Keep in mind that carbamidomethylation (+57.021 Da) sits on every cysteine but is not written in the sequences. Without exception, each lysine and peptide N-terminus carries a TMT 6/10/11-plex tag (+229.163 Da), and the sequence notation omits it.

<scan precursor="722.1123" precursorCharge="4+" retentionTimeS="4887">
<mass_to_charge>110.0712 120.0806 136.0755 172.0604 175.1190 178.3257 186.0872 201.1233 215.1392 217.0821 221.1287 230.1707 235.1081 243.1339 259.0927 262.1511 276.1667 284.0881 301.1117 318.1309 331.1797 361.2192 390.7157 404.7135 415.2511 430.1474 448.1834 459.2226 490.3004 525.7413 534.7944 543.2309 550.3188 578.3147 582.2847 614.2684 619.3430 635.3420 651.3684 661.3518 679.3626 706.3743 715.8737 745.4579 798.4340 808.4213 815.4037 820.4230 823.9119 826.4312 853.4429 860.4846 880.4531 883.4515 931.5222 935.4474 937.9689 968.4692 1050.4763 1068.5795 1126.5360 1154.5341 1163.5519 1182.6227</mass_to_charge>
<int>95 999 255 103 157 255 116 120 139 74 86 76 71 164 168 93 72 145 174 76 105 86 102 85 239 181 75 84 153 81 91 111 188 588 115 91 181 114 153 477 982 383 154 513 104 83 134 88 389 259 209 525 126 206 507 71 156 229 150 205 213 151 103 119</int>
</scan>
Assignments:
- y1, 175.12
- y2, 262.15
- y3, 361.22
- y7, 745.46
- y8, 860.48
- y9, 931.52
- y10, 1068.58
- y10++, 534.79
- y11, 1182.62
- y13++, 715.87
- y15++, 823.91
- y16++, 880.45
- y17++, 937.97
- b3, 415.25
- b4, 578.31
- b5, 679.36
- b6, 826.43
- b7, 883.45
- b9, 1126.54
- y15-NH3++, 815.40
- b5-H2O, 661.35
- b6-H2O, 808.42
- a4, 550.32
- a5, 651.37
- a6, 798.43
- int GQ, 186.09
- int IS, 201.12
- int LT, 215.14
- int SE, 217.08
- int SET, 318.13
- int FGQD, 448.18
- immonium H, 110.07
- immonium F, 120.08
- immonium Y, 136.08
- tag ion, 230.17
Rank 1: GAGYTFGQDISETFNHAN(deam)GLTLVSR
Est. probability: 99%
Explained intensity: 69%
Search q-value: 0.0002
Precursor neutral mass: 2884.420 Da

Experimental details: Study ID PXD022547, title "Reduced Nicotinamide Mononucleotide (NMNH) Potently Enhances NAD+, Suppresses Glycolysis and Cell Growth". Sample from Homo sapiens. Sample conditions: material: cultured cells. The digesting enzyme was trypsin. The fragmentation method was HCD, and the measurements were made on Orbitrap Fusion Lumos.